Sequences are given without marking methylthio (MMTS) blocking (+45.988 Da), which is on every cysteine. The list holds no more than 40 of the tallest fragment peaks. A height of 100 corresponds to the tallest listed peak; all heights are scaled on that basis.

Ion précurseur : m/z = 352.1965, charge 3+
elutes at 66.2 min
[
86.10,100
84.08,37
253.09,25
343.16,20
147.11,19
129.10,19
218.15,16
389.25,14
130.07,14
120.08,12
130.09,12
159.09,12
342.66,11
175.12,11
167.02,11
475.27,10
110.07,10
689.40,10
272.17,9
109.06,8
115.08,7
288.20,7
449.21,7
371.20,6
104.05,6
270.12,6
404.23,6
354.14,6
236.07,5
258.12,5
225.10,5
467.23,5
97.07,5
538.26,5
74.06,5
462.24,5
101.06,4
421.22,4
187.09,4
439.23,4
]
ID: IDHTIAWAK
Probability correct: 90%
Elemental formula: C49H75N13O13
Calculated mass: 1053.5607 Da
Bond coverage: 6 of 8
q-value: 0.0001
Protein's organism: Saccharomyces cerevisiae
Measured neutral mass: 1053.568 Da
Order not fixed by the main ion series: I1-H3
Fragment assignments: 147.11 y1, 74.06 y1(2+), 218.15 y2, 404.23 y3, 475.27 y4, 689.40 y6, 467.23 b4, 129.10 y1-H2O, 130.09 y1-NH3, 462.24 y8-H2O(2+), 449.21 b4-H2O, 439.23 a4, 225.10 internal-DH-CO, 253.09 internal-DH, 258.12 internal-AW, 354.14 internal-DHT, 84.08 K-NH3 immonium, 86.10 L/I immonium, 110.07 H immonium, 159.09 W immonium

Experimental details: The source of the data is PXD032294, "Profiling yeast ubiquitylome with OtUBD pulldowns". The material is from Saccharomyces cerevisiae. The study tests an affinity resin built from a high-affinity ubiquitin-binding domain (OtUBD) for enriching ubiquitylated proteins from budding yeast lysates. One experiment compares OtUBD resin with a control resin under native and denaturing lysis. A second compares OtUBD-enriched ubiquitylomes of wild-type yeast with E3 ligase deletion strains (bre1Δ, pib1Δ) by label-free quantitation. The peptides come from proteins digested with trypsin. Note that the instrument was Q Exactive.